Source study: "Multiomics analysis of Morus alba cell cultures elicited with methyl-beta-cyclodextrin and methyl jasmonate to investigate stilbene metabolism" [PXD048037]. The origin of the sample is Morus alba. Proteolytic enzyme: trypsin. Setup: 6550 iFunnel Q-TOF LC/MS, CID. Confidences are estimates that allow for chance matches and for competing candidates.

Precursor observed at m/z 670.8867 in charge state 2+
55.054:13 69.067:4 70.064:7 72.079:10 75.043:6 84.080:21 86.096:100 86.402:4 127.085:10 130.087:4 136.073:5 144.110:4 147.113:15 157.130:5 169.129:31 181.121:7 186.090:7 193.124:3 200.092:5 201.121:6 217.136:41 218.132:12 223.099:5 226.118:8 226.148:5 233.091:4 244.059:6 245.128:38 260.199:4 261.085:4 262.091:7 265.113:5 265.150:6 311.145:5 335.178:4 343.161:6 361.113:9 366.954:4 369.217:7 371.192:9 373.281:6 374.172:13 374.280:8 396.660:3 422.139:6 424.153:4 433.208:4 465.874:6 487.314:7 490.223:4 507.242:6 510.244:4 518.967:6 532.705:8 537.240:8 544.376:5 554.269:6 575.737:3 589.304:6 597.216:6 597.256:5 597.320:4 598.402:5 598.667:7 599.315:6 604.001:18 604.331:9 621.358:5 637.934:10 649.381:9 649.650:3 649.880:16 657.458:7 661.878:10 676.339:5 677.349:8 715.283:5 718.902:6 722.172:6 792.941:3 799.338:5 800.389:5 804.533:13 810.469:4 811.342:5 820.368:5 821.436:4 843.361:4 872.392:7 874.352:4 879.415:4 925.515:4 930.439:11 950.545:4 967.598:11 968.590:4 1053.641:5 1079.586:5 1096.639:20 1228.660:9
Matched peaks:
ion	m/z
y1 +K	147.113
y2 +I	260.199
y3 +L	373.281
y4 +K[Carbamyl]	544.376
y5 +I	657.458
y6 +F	804.533
y7 +Y	967.598
y8 +E	1096.639
b2 +IM	245.128
b3 +E	374.172
b4 +Y	537.240
y1-NH3	130.087
a2	217.136
prec-H2O++	661.878
int MEY	424.153
immonium K-NH3	84.080
immonium L/I	86.096
immonium Y	136.073
Peptide matches:
  IMEYFIK[Carbamyl]LIK 90%
PTMs: carbamylation on K7 | Theoretical neutral mass: 1339.7574 Da | Cleavages seen: 8 of 9 | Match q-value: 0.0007 | Protein match: Luminal-binding protein 5 (L484_007819, W9RWI9) | Residues: 269-278 | Observed mass: 1339.759 Da